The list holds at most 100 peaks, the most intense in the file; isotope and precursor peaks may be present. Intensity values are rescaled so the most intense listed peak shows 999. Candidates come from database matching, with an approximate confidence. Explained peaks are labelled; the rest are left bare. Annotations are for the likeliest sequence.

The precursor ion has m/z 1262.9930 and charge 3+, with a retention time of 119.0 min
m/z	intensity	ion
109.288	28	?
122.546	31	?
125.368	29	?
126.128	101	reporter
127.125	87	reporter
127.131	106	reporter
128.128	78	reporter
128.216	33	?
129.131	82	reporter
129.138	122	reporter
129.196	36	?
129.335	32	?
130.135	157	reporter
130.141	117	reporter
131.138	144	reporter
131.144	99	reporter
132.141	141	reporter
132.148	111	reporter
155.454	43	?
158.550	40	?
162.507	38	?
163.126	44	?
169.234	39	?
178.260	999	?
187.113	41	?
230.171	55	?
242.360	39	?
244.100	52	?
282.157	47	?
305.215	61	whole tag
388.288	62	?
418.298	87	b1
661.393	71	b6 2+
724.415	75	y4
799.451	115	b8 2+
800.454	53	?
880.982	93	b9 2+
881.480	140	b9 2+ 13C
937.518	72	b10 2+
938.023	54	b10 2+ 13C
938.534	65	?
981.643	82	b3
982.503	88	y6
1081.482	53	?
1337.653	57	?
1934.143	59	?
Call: [TMTpro]-IMK[TMTpro]PQDFEYIWQNFVEQEEGESK[TMTpro]
Assignment confidence: very likely
Elemental formula: C154[13C]21H263N33[15N]6O51S | Calculated monoisotopic mass: 3785.9432 Da | Precursor error: +3.7 ppm | Explained intensity: 54% | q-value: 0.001 | Protein match: C->U-editing enzyme APOBEC-2 (Apobec2, Q9WV35) | Protein positions: 178-200 | Species: Mus musculus

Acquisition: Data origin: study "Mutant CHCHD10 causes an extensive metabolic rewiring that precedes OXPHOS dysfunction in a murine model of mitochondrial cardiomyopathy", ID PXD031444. Sampled organism(s): Mus musculus. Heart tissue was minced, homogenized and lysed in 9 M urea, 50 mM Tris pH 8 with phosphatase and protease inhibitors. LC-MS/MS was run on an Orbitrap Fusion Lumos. Sample details: material: heart. The protease used was trypsin. Peptides were fragmented with HCD and the spectra were recorded on Orbitrap Fusion Lumos.